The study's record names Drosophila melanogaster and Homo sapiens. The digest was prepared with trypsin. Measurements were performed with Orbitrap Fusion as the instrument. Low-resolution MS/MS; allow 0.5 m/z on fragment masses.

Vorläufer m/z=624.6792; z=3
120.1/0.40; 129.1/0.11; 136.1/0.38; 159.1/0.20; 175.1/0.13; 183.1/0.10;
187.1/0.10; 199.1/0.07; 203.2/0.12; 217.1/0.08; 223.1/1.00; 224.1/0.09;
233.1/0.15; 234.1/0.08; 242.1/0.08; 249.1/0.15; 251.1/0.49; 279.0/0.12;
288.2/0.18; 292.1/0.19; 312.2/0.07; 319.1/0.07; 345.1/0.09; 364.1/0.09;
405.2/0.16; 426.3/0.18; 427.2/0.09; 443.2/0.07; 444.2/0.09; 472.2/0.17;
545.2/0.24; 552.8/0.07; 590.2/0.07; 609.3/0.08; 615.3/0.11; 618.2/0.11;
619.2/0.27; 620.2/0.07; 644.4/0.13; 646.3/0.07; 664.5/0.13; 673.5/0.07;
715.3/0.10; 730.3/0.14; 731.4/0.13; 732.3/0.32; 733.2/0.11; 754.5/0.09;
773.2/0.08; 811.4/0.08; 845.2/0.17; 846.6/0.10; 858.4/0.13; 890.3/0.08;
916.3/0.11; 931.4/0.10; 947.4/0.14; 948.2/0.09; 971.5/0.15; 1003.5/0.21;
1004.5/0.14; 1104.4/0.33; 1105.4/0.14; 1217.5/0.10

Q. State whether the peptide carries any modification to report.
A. No modification to report.

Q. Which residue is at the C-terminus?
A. Arginine [R].

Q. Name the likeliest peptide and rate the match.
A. FNQEVLPITDAVTVIGR 0.99

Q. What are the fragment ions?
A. 223.1 y4++, 120.1 Imm-F, 545.2 y5, 426.3 y4-H2O, 664.5 b12++, 175.1 y1, 644.4 y6, 618.2 b5, 615.3 b11++, 715.3 y7 or b13++, 931.4 y9, 345.1 y3, 444.2 y4, 811.4 b7-NH3, 590.2 a5

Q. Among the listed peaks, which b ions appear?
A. b5, b11 and b12.